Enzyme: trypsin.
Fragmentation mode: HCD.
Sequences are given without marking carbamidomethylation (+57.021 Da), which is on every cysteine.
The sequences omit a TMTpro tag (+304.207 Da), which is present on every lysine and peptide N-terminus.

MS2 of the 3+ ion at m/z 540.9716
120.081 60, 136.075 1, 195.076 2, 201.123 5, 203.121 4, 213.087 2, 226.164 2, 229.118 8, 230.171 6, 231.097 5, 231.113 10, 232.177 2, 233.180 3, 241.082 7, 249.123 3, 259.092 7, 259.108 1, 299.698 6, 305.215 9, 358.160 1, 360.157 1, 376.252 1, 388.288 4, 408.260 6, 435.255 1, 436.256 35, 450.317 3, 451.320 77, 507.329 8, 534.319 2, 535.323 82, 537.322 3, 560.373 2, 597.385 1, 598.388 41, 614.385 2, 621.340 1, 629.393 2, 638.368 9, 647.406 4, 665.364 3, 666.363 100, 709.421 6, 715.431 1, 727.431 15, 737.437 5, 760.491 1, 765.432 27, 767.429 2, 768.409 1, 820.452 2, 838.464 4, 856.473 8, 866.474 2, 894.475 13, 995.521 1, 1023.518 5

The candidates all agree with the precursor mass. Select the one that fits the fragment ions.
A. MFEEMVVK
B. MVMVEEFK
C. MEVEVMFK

Best fit: B
How many b and y ions match? 3 for A, 12 for B and 6 for C.

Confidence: very high
Interpreted peaks:
666.363 → b3
535.323 → b2
451.320 → y1
120.081 → immonium F
598.388 → y2
436.256 → b1
765.432 → b4
727.431 → y3
894.475 → b5
638.368 → a3
305.215 → cleaved tag
856.473 → y4
507.329 → a2
229.118 → internal VE
241.082 → internal EE-H2O
259.092 → internal EE
709.421 → y3-H2O
299.698 → y2 2+
408.260 → a1
1023.518 → b6
231.097 → internal EE-CO
201.123 → internal VE-CO
737.437 → a4
838.464 → y4-H2O
226.164 → y1 2+
866.474 → a5
995.521 → a6
358.160 → internal VEE
360.157 → internal MVE